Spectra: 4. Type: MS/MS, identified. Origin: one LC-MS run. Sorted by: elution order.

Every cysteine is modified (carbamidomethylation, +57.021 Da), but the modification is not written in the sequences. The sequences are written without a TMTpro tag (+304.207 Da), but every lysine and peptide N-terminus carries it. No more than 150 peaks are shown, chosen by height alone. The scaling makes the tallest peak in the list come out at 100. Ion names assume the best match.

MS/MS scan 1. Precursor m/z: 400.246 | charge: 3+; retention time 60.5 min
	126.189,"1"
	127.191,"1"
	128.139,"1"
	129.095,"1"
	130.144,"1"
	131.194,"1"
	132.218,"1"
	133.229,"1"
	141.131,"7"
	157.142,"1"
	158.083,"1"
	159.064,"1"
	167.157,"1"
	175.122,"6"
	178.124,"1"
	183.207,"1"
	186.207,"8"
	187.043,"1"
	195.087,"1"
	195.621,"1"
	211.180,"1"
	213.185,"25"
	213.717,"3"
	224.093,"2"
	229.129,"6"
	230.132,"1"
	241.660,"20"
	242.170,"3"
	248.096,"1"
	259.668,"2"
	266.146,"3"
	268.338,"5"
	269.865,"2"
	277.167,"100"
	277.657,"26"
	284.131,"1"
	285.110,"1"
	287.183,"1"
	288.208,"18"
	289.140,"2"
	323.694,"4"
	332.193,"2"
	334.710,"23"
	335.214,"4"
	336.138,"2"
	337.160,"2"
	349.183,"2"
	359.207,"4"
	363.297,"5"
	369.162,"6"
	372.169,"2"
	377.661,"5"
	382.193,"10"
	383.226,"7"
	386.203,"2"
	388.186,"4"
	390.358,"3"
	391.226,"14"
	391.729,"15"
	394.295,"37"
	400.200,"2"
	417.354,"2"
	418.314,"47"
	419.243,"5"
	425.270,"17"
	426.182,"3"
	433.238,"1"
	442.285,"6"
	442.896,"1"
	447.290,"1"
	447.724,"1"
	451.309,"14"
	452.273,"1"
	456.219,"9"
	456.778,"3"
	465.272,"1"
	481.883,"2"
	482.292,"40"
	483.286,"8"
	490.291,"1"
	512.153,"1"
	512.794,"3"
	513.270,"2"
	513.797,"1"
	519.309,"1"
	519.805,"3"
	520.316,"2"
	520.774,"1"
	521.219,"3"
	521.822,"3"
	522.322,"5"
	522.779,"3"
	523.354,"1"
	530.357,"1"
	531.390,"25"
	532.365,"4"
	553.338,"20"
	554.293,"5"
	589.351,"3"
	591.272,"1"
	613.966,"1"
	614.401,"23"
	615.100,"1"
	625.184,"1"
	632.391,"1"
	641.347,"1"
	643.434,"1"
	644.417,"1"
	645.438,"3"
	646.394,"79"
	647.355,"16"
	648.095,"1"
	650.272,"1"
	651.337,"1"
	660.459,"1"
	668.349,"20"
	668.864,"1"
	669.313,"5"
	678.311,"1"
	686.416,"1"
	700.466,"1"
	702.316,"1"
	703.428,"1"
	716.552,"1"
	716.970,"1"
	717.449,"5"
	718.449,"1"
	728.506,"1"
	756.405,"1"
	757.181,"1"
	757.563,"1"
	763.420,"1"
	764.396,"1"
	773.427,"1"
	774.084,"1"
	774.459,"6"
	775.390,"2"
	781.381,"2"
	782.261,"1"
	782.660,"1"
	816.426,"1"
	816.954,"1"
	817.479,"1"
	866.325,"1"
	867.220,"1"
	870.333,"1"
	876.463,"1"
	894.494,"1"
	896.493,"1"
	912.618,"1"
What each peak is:
175.122 y1 +R
288.208 y2 +L
425.270 y3 +H
482.292 y4 +G
553.338 y5 +A
277.167 y5^2+
668.349 y6 +D
391.226 y7^2+ +L
418.314 b1 +L
531.390 b2 +L
646.394 b3 +D
717.449 b4 +A
774.459 b5 +G
512.794 b7^2+ +HL
465.272 y4-17
651.337 y6-17
763.420 y7-18
764.396 y7-17
195.087 internal GH
128.139 tag reporter
130.144 tag reporter
718.449 b4 isotope
Ranking:
1. LLDAGHLR (99%)
PTMs: only the fixed ones | Formula: C47[13C]7H92N14[15N]2O14 | Explained intensity: 49% | Neutral mass: 1197.716 Da

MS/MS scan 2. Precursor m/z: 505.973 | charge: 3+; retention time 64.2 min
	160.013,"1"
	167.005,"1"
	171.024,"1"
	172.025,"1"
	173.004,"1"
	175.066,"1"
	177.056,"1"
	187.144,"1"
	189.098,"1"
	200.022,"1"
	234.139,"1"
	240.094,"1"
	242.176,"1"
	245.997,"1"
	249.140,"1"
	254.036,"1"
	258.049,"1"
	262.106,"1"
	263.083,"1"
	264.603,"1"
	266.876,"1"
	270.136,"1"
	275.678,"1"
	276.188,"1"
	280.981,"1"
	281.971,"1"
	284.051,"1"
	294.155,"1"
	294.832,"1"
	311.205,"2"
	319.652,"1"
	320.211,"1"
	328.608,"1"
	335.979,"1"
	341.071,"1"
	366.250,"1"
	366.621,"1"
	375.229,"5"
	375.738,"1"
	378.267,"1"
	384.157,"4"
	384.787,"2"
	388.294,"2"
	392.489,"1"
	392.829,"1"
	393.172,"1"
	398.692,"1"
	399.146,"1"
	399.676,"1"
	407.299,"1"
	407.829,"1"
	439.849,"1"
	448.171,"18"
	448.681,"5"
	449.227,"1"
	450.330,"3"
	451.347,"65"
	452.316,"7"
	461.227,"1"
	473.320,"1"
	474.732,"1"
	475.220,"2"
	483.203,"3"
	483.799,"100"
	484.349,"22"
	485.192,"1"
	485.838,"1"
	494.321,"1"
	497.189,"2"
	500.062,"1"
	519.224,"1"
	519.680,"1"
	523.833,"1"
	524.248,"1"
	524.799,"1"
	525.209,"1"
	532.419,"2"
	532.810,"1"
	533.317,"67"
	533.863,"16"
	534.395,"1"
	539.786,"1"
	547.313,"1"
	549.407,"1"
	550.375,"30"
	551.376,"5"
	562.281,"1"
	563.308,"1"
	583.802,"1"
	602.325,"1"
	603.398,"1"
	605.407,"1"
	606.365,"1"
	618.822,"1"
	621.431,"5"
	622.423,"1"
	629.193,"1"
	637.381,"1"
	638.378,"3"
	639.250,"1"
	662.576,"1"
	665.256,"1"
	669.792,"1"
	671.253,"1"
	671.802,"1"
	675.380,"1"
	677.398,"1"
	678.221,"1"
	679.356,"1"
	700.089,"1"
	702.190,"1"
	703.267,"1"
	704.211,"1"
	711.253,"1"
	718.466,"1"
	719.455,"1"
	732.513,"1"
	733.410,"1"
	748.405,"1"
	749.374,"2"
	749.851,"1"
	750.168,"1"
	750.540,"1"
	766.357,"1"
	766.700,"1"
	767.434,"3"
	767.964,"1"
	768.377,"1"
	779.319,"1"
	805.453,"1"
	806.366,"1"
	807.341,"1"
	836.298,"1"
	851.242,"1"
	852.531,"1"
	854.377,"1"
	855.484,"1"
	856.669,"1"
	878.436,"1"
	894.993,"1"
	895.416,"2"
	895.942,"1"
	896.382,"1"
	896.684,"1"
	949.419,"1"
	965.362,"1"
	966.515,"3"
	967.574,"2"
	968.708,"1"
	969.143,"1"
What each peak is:
550.375 y2 +VK
621.431 y3 +A
311.205 y3^2+
375.229 y4^2+ +Q
524.799 y7^2+ +GLE
638.378 b3 +YGL
767.434 b4 +E
966.515 b6 +QA
878.436 b5-17
551.376 y2 isotope
Ranking:
1. YGLEQAVK (90%)
PTMs: only the fixed ones | Formula: C57[13C]14H116N12[15N]4O19 | Explained intensity: 13% | Neutral mass: 1514.897 Da

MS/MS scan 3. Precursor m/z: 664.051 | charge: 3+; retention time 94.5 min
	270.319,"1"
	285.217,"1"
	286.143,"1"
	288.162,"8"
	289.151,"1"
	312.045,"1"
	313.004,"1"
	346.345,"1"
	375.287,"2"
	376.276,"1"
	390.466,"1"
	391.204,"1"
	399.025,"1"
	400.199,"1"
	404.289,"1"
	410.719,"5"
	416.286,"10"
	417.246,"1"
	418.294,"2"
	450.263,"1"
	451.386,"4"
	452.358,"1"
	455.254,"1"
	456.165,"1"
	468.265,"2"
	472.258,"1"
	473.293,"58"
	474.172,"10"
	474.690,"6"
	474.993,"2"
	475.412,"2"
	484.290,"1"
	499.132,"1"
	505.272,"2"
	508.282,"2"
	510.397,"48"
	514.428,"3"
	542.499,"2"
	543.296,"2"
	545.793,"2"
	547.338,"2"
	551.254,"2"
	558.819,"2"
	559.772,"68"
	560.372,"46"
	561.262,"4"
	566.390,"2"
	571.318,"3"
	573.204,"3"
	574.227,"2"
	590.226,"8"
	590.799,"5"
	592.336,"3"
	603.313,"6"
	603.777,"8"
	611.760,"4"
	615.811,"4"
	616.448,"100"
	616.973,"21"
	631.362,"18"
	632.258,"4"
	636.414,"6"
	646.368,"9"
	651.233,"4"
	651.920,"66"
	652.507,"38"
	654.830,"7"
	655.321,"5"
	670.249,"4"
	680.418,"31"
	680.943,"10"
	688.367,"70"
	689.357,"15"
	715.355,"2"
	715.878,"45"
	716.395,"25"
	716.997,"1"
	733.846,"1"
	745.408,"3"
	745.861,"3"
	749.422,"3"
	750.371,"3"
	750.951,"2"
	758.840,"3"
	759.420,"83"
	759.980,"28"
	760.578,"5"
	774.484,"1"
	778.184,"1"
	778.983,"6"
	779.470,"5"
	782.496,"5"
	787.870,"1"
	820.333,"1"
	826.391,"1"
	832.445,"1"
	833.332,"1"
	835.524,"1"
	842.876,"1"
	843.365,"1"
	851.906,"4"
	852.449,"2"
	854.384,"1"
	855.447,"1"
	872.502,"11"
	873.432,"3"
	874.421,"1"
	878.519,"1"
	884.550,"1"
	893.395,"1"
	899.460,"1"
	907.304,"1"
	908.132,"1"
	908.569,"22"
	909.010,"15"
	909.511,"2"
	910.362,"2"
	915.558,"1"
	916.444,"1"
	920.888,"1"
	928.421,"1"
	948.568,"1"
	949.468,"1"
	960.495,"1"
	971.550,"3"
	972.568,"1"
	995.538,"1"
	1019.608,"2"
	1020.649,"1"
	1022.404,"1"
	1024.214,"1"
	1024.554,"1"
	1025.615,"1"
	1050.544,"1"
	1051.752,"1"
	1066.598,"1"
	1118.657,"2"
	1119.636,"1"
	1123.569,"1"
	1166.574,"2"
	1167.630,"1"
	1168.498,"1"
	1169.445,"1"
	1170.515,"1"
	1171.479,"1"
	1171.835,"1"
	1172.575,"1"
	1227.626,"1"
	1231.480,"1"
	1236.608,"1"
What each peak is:
473.293 y4
631.362 y6 +AS
688.367 y7 +G
759.420 y8 +A
872.502 y9 +L
971.550 y10 +V
468.265 b1 +Y
749.422 b4 +PAL
948.568 b6 +AQ
1019.608 b7 +A
1118.657 b8 +V
543.296 y5-17
855.447 y9-17
1025.615 y11-17
547.338 b2-18
972.568 y10 isotope
Ranking:
1. YPALAQAVLAGASGQLR (99%)
PTMs: only the fixed ones | Formula: C83[13C]7H149N23[15N]2O25 | Explained intensity: 24% | Neutral mass: 1989.131 Da

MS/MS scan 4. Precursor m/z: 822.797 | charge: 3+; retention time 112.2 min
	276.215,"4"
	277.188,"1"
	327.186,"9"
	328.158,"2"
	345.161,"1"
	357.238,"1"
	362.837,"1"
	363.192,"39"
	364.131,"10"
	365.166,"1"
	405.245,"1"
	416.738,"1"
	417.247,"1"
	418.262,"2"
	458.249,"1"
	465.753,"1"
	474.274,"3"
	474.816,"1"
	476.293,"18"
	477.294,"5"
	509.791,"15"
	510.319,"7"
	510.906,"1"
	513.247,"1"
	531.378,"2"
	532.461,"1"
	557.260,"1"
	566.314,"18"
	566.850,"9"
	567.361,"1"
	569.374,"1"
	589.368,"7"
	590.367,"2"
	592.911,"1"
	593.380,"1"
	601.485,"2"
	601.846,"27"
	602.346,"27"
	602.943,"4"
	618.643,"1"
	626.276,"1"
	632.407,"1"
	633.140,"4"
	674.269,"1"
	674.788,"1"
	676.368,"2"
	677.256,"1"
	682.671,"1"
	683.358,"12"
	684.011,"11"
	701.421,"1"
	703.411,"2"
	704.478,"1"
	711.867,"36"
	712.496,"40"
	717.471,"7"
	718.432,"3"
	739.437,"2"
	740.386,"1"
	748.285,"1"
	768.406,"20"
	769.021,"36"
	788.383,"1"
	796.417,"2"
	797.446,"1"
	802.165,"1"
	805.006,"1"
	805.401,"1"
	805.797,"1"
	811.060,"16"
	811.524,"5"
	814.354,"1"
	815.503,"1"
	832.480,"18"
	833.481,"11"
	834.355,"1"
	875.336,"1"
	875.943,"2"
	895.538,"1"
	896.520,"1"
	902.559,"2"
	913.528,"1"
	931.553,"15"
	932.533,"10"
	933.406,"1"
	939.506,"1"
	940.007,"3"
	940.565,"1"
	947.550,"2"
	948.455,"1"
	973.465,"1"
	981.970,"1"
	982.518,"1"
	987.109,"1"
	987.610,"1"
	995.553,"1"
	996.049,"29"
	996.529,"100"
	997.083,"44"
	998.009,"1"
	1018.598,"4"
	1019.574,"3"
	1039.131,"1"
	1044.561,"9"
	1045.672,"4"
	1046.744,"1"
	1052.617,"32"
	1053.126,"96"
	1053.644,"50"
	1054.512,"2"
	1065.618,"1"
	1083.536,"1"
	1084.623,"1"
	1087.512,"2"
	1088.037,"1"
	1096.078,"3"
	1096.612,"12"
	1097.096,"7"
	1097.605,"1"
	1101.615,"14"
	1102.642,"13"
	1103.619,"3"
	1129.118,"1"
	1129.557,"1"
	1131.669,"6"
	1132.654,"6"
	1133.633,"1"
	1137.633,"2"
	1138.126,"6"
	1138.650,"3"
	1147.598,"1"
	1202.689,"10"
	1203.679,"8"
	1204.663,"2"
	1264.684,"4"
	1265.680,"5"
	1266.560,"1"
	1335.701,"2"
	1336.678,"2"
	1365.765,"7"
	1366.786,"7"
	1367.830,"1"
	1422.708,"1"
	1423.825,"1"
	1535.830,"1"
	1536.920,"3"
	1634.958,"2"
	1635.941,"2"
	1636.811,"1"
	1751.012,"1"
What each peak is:
363.192 y3 +STR
476.293 y4 +I
589.368 y5 +I
416.738 y7^2+ +DQ
931.553 y8 +V
1044.561 y9 +L
1101.615 y10 +G
1264.684 y11 +Y
1335.701 y12 +A
531.378 b2 +IL
632.407 b3 +T
832.480 b5 +AE
947.550 b6 +D
1018.598 b7 +A
1131.669 b8 +L
1202.689 b9 +A
1365.765 b10 +Y
1535.830 b12 +GL
1634.958 b13 +V
913.528 y8-18
1084.623 y10-17
477.294 y4 isotope
590.367 y5 isotope
833.481 b5 isotope
1132.654 b8 isotope
1203.679 b9 isotope
1204.663 b9 2nd isotope
1265.680 y11 isotope
1366.786 b10 isotope
1635.941 b13 isotope
Ranking:
1. ILTAEDALAYGLVDQIISTR (99%)
PTMs: only the fixed ones | Formula: C104[13C]7H185N25[15N]2O35 | Explained intensity: 20% | Neutral mass: 2465.369 Da

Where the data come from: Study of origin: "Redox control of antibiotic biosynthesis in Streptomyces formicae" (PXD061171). Source species: Streptomyces formicae. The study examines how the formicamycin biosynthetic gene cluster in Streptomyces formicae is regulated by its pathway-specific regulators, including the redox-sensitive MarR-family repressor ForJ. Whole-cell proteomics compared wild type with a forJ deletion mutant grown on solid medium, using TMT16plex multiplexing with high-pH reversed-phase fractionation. Recorded for this sample: material: whole-cell biomass; medium: SFM agar; time: 5 days growth. Proteolysis: trypsin. Run on Orbitrap Eclipse, fragmented with CID.